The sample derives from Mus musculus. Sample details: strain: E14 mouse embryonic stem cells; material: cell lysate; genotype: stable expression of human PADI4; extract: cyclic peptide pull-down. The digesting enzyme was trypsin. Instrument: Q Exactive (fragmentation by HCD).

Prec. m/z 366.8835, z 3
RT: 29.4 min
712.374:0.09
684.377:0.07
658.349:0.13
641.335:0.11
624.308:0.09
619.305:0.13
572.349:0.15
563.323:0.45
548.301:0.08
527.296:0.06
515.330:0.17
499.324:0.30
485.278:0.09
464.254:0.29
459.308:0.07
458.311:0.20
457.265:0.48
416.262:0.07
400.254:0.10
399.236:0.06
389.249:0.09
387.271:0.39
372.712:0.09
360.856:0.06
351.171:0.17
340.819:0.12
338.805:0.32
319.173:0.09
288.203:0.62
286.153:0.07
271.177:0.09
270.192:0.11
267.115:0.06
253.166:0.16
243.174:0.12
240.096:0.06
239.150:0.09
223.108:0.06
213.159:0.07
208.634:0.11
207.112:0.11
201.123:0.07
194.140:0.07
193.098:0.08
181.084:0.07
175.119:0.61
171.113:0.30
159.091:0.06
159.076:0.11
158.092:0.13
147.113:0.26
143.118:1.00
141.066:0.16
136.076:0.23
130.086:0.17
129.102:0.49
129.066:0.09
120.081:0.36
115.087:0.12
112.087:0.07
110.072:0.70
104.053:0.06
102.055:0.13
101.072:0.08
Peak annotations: y1 +R 175.119, y2 +L 288.203, y3 +V 387.271, y3++ 194.140, y4 +A 458.311, y5 +G 515.330, y6 +G 572.349, b2 +LR 270.192, b3 +E 399.236, b4 +Q 527.296, b6 +GG 641.335, b7 +A 712.374, y1-NH3 158.092, y2-NH3 271.177, b2-NH3 253.166, b6-NH3 624.308, a7 684.377, imm. Q 101.072, imm. E 102.055, imm. R-NH3 112.087
Matches: {"LREQGGAVLR": "very high, 99%"}
Calculated mass: 1097.6305 Da
Source protein: Peregrin (Brpf1, B2RRD7)
Protein positions: 720-729
Residues the ladder does not order: L1-R2